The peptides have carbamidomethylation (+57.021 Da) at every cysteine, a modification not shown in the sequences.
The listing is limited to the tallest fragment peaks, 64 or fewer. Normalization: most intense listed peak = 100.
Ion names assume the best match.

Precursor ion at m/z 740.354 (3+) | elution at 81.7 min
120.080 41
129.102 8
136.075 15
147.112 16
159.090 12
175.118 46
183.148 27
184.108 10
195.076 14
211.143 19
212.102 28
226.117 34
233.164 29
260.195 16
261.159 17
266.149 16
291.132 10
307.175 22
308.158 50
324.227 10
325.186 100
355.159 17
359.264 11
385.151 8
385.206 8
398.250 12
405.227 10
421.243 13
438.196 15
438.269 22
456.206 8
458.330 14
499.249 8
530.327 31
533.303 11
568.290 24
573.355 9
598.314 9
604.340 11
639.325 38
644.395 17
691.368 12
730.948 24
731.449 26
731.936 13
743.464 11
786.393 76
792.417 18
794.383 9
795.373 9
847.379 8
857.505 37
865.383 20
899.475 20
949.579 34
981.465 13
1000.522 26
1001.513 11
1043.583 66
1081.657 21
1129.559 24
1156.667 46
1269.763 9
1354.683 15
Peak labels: 175.12: y1+, 405.23: y3+, 568.29: y4+, 639.33: y5+, 786.39: y6+, 899.48: y7+, 1000.52: y8+, 1129.56: y9+, 1354.68: y11+, 261.16: b2+, 865.38: b7+, 847.38: b7-H2O+, 233.16: a2+, 355.16: int(PQE), 456.21: int(PQET), 120.08: immonium F, 136.08: immonium Y
Proposed peptide: FLTCSQQPQETLFAYVMR (0.99)
PTMs: only the fixed ones; Theoretical neutral mass: 2218.0551 Da; Share of listed intensity explained: 31%; Bond coverage: 10 of 17; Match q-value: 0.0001; Protein match: PNMA family member 6E (Pnma6e, A0A140LIU8); Protein's organism: Mus musculus; Measured neutral mass: 2218.040 Da; Order not shown by the fragments: F1-L2, T3-Q7, P8-Q9, V16-M17
Probable second peptide in the scan: NPILWNVADVVIK, 2+, precursor 740.93. Ions: 147.11: y1+, 212.10: b2+, 260.20: y2+, 325.19: b3+, 359.26: y3+, 438.27: b4+, 458.33: y4+, 573.36: y5+, 644.40: y6+, 743.46: y7+, 857.51: y8+, 1043.58: y9+, 1156.67: y10+

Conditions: The sample comes from Mus musculus. Conditions of this sample: material: male germ cells; fraction: fraction 5. Peptides were generated by digestion with trypsin. Fragmentation by HCD; spectra measured on Q Exactive HF.